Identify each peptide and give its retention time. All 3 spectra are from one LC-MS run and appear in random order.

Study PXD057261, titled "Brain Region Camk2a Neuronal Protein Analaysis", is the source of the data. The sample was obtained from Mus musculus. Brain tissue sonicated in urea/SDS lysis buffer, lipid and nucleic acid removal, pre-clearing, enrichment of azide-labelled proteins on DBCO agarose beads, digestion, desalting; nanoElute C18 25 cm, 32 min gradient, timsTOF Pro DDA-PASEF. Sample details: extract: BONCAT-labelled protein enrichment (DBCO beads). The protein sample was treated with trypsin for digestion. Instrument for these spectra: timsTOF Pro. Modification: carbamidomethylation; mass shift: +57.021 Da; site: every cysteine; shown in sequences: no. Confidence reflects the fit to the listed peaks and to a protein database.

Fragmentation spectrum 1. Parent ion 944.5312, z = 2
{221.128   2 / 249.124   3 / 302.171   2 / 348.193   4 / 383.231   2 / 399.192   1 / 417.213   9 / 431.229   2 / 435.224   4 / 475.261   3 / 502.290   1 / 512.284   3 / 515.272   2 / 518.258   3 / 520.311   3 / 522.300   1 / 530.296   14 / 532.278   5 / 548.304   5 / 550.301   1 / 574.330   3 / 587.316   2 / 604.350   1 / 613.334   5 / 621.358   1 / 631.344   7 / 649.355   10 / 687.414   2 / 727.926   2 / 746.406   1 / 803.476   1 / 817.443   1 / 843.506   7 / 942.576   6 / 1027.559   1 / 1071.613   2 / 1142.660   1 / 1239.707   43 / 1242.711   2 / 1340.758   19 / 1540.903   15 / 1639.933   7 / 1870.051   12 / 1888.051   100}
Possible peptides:
  TFVSITPAEVGVLVGKDR, near certain
Fragment assignments: a2 (221.13), b2 (249.12), int(SIT) (302.17), b3 (348.19), int(ITPA) (383.23), b4-H2O (417.21), b4 (435.22), y4 (475.26), a5 (520.31), b5-H2O (530.30), b5 (548.30), y5 (574.33), a6 (621.36), b6-H2O (631.34), b6 (649.36), y6 (687.41), b7 (746.41), b8 (817.44), y8 (843.51), y9 (942.58), b10-H2O (1027.56), y10 (1071.61), y11 (1142.66), y12 (1239.71), y13 (1340.76), y16 (1639.93), parent (1888.05)
Retention time: 25.6 min

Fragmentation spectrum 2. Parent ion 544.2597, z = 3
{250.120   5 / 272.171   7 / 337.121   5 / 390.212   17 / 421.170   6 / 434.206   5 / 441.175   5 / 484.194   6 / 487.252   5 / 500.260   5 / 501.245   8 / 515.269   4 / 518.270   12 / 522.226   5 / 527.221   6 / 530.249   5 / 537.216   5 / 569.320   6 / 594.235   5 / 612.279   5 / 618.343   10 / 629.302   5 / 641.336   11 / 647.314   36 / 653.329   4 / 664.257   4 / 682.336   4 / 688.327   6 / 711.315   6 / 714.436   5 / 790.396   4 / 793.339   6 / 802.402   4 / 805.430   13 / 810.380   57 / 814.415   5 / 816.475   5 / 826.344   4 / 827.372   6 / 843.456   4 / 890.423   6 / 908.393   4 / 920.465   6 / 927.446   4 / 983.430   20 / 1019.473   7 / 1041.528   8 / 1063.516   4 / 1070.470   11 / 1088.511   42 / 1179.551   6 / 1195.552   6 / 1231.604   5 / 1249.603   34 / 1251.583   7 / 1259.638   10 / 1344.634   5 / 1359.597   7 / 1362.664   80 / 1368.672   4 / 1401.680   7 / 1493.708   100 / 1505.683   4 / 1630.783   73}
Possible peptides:
  HMLAEEDFTREPR, very likely
Fragment assignments: y2 (272.17), y5-NH3 (641.34), b6 (711.32), y6 (805.43), b7 (826.34), y7 (920.47), y10 (1249.60), y11-H2O (1344.63), b11 (1359.60), y11 (1362.66), y12 (1493.71)
Retention time: 12.3 min

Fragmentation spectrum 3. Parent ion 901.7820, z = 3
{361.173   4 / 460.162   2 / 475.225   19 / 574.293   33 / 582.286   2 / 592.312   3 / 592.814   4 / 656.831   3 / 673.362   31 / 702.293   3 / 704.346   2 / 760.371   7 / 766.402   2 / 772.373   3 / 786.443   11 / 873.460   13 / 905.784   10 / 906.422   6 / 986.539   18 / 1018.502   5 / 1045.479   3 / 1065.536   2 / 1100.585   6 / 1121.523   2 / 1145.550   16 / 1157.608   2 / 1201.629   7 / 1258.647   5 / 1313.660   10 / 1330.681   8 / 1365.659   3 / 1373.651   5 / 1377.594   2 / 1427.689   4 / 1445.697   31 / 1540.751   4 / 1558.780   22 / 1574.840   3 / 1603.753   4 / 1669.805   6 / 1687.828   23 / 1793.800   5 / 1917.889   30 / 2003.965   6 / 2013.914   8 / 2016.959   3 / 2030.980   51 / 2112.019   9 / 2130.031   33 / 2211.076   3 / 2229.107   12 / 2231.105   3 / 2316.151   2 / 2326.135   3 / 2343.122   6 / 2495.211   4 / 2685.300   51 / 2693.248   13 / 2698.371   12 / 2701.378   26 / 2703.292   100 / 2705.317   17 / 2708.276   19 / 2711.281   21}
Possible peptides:
  VNNRFELINTEDLEDDLVVNGER, near certain
Fragment assignments: y4 (475.23), y5 (574.29), b10-H2O^2+ (592.31), b10-NH3^2+ (592.81), b11-H2O^2+ (656.83), y6 (673.36), b6 (760.37), y7 (786.44), b7 (873.46), b8 (986.54), b18^2+ (1065.54), b9 (1100.59), y10 (1145.55), b10 (1201.63), y11 (1258.65), b11-NH3 (1313.66), b11 (1330.68), y12 (1373.65), b12-H2O (1427.69), b12 (1445.70), b13-H2O (1540.75), b13 (1558.78), y14 (1603.75), b14-H2O (1669.81), b14 (1687.83), b16 (1917.89), b17-NH3 (2013.91), b17 (2030.98), b18-H2O (2112.02), b18 (2130.03), b19-H2O (2211.08), b19 (2229.11), b20-NH3 (2326.14), b20 (2343.12)
Retention time: 25.5 min